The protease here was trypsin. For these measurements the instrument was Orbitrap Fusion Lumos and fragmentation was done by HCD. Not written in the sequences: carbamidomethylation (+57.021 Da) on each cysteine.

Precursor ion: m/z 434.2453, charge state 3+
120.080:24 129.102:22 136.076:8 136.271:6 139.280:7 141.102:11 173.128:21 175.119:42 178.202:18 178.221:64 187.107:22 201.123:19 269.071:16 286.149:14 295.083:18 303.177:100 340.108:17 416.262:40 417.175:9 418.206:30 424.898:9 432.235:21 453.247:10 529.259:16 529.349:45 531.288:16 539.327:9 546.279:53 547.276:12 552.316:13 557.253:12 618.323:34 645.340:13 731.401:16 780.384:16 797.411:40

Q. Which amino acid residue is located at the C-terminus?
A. Arginine, symbol R.

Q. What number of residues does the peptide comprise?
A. It contains 10 residues.

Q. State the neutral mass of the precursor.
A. 1299.714 Da, obtained as 3 × (m/z − 1.00728).

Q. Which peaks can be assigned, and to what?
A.
y1+: 175.12
y2+: 303.18
y3+: 418.21
y4+: 531.29
y5+: 618.32
y6+: 731.40
y2-NH3+: 286.15
b3-H2O+: 453.25
b4-H2O+: 552.32
a2+: 201.12

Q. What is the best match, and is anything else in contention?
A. EVK(+114.04)VLSIDQR
Assignment confidence: 0.99

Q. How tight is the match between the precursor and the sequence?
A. The calculated m/z equals 434.2455; accordingly, the error equals -0.5 ppm.

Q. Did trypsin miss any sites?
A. Count: 0.

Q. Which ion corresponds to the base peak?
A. For m/z 303.177, the assignment is y2+: the last 2 residues (QR), charge 1+.

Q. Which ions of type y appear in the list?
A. y1, y2, y3, y4, y5 and y6.